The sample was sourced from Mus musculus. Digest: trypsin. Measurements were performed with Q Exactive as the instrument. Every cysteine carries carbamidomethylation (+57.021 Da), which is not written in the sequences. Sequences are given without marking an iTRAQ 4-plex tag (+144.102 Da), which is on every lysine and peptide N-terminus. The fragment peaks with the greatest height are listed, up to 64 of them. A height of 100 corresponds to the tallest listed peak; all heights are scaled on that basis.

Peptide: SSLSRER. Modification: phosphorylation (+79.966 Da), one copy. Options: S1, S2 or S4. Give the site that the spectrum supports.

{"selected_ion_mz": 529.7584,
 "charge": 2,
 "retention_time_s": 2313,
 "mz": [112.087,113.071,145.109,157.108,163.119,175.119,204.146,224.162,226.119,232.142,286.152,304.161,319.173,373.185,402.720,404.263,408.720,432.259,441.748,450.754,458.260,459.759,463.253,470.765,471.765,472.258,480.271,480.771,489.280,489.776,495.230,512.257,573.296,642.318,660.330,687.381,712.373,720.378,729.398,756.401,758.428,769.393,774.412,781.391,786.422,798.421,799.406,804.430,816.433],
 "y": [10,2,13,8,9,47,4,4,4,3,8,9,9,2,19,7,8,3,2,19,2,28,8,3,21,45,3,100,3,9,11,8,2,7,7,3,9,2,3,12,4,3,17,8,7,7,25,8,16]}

S4 is the site: SSLS[+79.9663]RER. Looking at b2 at 319.173 and b3 at 432.259, the match is with S4, not with S2. There is a fit between b1 at 232.142, b2 at 319.173 and b3 at 432.259 and S4, and none between b1 at 232.142, b2 at 319.173 and b3 at 432.259 and S1.

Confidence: 0.98
Ion assignments: prec-H3PO4++ = 480.77, y1 = 175.12, intact tag = 145.11, R-NH3 immonium = 112.09, y2 = 304.16, b2 = 319.17, y2-H2O = 286.15, y1-H2O = 157.11, a3 = 404.26, b6-H3PO4 = 786.42, a1 = 204.15, b1 = 232.14, b3 = 432.26, y6-H3PO4 = 729.40